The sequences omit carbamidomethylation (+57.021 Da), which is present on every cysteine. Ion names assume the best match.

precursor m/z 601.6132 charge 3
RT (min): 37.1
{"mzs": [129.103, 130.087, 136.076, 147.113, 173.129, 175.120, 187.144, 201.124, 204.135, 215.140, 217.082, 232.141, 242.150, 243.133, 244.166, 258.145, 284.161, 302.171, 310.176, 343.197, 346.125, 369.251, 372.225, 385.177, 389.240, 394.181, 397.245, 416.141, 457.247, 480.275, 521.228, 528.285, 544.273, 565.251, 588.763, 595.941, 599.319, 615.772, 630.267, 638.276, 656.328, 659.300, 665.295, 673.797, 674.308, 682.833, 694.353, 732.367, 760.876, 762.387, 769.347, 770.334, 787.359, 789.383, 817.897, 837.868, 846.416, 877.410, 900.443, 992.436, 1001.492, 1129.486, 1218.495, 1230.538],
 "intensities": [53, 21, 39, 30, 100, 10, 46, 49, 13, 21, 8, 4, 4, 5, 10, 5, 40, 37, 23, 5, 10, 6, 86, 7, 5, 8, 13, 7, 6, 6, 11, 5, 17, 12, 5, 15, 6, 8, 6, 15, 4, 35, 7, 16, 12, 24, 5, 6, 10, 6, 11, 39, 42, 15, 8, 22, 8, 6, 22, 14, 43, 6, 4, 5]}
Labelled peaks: 129.103 -> y1-18; 130.087 -> y1-17; 136.076 -> immonium Y; 147.113 -> y1; 310.176 -> y2; 346.125 -> int SEE; 457.247 -> y3; 521.228 -> b9^2; 528.285 -> y4; 565.251 -> y9^2; 595.941 -> parent-17^3; 599.319 -> y5; 615.772 -> y10^2; 638.276 -> b11^2; 656.328 -> b6-18; 673.797 -> b12^2; 762.387 -> y6; 837.868 -> y14^2; 877.410 -> y7; 992.436 -> y8; 1129.486 -> y9; 1230.538 -> y10
Sequence: KSEEVTHDDYAAFYK (99%)
Molecular formula: C81H115N19O28
Calculated mass: 1801.8159 Da
Backbone bonds with an ion: 11 of 14
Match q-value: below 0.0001
Protein: Heat shock protein 90 (HSP2, D7FJU9)
Position in protein: 281-295
Precursor neutral mass: 1801.818 Da
Stretches of unproven order: S2-V5
Likely co-fragmented peptide: SITIQDGDPAGK/2 at m/z 601.31, with 201.124 -> b2; 204.135 -> y2; 302.171 -> b3; 372.225 -> y4; 544.273 -> y6; 659.300 -> y7; 787.359 -> y8; 900.443 -> y9; 1001.492 -> y10

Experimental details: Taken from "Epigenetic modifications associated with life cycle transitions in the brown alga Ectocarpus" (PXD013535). The sample comes from Ectocarpus siliculosus. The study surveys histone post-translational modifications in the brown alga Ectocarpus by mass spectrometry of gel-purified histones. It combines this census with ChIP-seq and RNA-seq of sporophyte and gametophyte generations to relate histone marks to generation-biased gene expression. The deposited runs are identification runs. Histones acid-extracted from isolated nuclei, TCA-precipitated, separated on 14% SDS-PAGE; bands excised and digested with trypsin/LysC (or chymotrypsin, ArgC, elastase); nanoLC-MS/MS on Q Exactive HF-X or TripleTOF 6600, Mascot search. The sample: strain: Ec32; material: histones from isolated nuclei; extract: acid-extracted histones, SDS-PAGE gel band, protease digest. The enzyme used for digestion was trypsin. The mass spectrometer used was Q Exactive HF-X, with HCD as the fragmentation method.